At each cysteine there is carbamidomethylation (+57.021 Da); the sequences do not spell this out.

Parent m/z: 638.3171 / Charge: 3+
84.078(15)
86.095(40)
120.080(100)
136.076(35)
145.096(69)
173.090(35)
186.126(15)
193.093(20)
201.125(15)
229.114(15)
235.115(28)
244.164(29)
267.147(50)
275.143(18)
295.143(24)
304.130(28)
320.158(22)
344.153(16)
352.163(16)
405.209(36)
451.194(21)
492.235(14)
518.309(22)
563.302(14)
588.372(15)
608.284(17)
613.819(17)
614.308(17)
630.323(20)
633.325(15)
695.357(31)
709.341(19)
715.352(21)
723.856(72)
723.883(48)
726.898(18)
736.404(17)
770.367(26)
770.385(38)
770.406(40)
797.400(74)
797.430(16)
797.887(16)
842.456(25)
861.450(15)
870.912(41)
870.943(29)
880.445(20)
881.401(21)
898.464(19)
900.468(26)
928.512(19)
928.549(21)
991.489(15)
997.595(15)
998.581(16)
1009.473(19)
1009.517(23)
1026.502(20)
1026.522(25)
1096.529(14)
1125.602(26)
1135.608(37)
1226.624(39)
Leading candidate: TAFFGYTVQQHDISGNK
Estimated confidence: high
Modified residues: none; Formula: C86H125N23O27; Calculated monoisotopic mass: 1911.9115 Da; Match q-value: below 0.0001; Protein: Integrin alpha-11 (ITGA11, Q9UKX5); Protein positions: 38-54; Observed mass: 1911.929 Da
Annotation: 405.209 y4, 633.325 y6, 770.385 y7, 1026.502 y9, 1226.624 y11, 613.819 y11 2+, 695.357 y12 2+, 723.856 y13 2+, 797.400 y14 2+, 870.912 y15 2+, 173.090 b2, 320.158 b3, 880.445 y8-H2O, 881.401 y8-NH3, 1009.473 y9-NH3, 715.352 y13-NH3 2+, 770.367 b7-H2O, 145.096 a2, 201.125 internal TV, 86.095 immonium L/I, 120.080 immonium F, 136.076 immonium Y

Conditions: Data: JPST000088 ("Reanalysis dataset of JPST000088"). Source species: Homo sapiens. The proteins had been digested by trypsin. The instrument used was TripleTOF 5600.